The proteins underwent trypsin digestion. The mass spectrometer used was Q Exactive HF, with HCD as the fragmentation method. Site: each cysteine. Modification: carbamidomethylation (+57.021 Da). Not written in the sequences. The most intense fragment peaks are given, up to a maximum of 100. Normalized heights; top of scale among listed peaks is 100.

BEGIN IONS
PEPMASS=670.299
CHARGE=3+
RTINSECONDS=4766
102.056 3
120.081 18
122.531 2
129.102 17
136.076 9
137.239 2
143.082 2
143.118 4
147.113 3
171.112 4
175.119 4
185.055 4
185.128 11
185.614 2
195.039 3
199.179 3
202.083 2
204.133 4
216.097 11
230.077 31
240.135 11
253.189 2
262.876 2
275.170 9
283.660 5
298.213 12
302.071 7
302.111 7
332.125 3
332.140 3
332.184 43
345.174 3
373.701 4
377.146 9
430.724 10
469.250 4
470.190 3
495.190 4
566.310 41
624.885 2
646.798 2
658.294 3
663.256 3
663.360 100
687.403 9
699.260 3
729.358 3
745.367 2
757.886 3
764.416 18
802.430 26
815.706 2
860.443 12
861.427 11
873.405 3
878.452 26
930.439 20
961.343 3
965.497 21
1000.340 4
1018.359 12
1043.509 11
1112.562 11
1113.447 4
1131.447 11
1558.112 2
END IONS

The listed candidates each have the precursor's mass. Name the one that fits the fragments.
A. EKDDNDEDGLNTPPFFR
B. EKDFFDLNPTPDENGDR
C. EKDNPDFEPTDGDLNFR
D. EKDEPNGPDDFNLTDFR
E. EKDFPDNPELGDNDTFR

A
The b and y ion matches total 11 for A, 1 for B, 1 for C, 1 for D and 1 for E.

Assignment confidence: high, 99%
Interpreted peaks: 102.056 a1 | 120.081 F immonium | 143.118 internal GL-CO | 171.112 internal GL | 175.119 y1 | 202.083 internal DN-CO | 216.097 internal NT | 230.077 internal DN | 240.135 b2-H2O | 283.660 y4++ | 332.184 y5++ | 345.174 a3 | 373.701 y6-H2O++ | 430.724 y7-H2O++ | 469.250 y3 | 470.190 b4-H2O | 566.310 y4 | 663.360 y5 | 699.260 b6-H2O | 764.416 y6 | 860.443 y7-H2O | 861.427 y7-NH3 | 878.452 y7 | 961.343 b8 | 1000.340 b9-H2O | 1018.359 b9 | 1113.447 b10-H2O | 1131.447 b10
Probable second peptide in the scan: IAILGGSGSQFYK, 2+, precursor 670.87. Ions: 147.113 y1 | 185.128 b2 | 298.213 b3 | 729.358 y6 | 873.405 y8 | 1043.509 y10